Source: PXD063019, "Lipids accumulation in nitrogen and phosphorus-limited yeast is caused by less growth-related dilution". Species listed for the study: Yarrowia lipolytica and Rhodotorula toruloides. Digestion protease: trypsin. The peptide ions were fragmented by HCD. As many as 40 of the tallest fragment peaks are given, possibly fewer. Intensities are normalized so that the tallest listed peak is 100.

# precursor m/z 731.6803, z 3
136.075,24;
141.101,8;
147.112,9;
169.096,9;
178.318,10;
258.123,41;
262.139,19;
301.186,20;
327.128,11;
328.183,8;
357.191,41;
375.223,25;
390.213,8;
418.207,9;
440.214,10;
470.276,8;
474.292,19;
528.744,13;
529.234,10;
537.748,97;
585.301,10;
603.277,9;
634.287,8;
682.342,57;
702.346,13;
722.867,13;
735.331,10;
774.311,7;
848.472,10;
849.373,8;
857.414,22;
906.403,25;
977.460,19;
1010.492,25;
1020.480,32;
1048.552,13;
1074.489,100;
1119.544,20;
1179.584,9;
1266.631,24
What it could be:
#1 AGAFAPNDIYVPAGNTGM[+15.9949]EPGK (prob. 90%)
Modified residues: oxidation on M18 | Molecular formula: C96H145N25O32S | Calculated monoisotopic mass: 2192.0208 Da | Precursor mass error: -0.8 ppm | Intensity explained: 60% | Cleavages seen: 10 of 21 | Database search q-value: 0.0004
Ions assigned: 136.075 -> immonium Y, 141.101 -> int AP-CO, 147.112 -> y1, 169.096 -> int AP, 301.186 -> y3, 327.128 -> int PND, 390.213 -> a5, 418.207 -> b5, 440.214 -> int PNDI, 528.744 -> y11-H2O 2+, 529.234 -> y11-NH3 2+, 537.748 -> y11 2+, 603.277 -> int PNDIY, 634.287 -> y6, 702.346 -> int PNDIYV, 735.331 -> y7, 849.373 -> y8, 857.414 -> b9, 906.403 -> y9, 1010.492 -> y11-CH4SO, 1020.480 -> b10, 1074.489 -> y11, 1119.544 -> b11